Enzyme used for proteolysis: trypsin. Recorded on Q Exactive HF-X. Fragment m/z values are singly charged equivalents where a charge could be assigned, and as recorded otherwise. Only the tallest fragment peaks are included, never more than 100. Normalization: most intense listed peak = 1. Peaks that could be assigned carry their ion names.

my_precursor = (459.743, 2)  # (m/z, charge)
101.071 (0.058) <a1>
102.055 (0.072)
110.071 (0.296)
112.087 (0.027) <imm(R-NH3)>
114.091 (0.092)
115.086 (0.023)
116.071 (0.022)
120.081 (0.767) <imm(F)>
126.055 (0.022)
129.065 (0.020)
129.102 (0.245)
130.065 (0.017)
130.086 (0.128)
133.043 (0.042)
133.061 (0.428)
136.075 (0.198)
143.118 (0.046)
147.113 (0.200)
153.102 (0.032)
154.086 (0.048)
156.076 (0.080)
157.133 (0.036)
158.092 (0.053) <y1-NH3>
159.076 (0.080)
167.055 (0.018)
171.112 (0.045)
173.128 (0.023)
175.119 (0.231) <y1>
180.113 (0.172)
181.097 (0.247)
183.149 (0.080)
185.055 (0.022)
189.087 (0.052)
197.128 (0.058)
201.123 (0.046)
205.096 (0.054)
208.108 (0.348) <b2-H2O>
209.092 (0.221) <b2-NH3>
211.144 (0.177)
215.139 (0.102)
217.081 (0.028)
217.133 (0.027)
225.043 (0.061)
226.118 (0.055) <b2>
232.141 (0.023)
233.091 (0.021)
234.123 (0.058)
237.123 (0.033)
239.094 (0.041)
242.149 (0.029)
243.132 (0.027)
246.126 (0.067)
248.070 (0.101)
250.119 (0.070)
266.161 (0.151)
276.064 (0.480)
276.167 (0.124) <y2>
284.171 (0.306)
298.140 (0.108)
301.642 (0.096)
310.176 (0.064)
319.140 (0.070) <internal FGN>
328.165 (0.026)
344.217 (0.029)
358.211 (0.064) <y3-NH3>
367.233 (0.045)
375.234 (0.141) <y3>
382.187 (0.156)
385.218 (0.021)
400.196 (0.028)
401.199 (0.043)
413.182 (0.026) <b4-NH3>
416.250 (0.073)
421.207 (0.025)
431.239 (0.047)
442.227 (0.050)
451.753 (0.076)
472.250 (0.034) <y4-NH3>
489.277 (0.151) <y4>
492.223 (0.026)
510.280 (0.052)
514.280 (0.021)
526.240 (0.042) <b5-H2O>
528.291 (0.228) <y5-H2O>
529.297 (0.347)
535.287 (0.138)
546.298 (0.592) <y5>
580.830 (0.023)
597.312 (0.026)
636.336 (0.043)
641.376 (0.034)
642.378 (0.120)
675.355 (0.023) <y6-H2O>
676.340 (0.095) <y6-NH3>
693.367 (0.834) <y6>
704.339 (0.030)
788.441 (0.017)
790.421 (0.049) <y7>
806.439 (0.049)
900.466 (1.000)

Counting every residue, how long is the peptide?
The peptide has 8 residues.

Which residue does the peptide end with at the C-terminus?
Residue: arginine (R).

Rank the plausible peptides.
  QPFGNVTR	0.99

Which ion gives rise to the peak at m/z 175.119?
The signal at m/z 175.119 is annotated y1: the last residue (R), charge 1+.

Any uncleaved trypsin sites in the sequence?
No.